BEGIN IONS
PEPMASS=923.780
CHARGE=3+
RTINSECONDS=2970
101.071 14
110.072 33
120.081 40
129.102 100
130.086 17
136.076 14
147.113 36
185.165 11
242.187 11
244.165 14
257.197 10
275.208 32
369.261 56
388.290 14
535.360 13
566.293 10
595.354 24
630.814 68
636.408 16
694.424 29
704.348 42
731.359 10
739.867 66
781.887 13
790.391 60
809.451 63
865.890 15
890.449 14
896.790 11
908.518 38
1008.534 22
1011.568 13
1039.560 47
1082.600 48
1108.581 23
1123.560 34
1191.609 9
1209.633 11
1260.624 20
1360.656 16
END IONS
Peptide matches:
  LVRPEVDVMC[Trioxidation]TAFHDNEETFLKK (90%)
Theoretical neutral mass: 2768.3150 Da
Bonds covered: 17 of 22
Source protein: Albumin (ALB, P02768)
Residues: 139-161
Organism: Homo sapiens
Observed mass: 2768.318 Da
Ion assignments: imm H 110.072, imm F 120.081, y1-H2O 129.102, y1-NH3 130.086, y1 147.113, a2 185.165, internal-LK 242.187, y2-H2O 257.197, y2 275.208, b3 369.261, y3 388.290, y4 535.360, b5 595.354, y10++ 630.814, y5 636.408, b6 694.424, y11++ 704.348, y12-NH3++ 731.359, y12++ 739.867, y13++ 790.391, b7 809.451, y14++ 865.890, b8 908.518, y8 1008.534, a9 1011.568, b9 1039.560, y9 1123.560, y10 1260.624

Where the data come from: The study's record names Homo sapiens and Mycobacterium tuberculosis H37Rv. Experimental condition: material: exhaled breath condensate; extract: total protein, trypsin digest. The digesting enzyme was trypsin. Run on Q Exactive HF-X.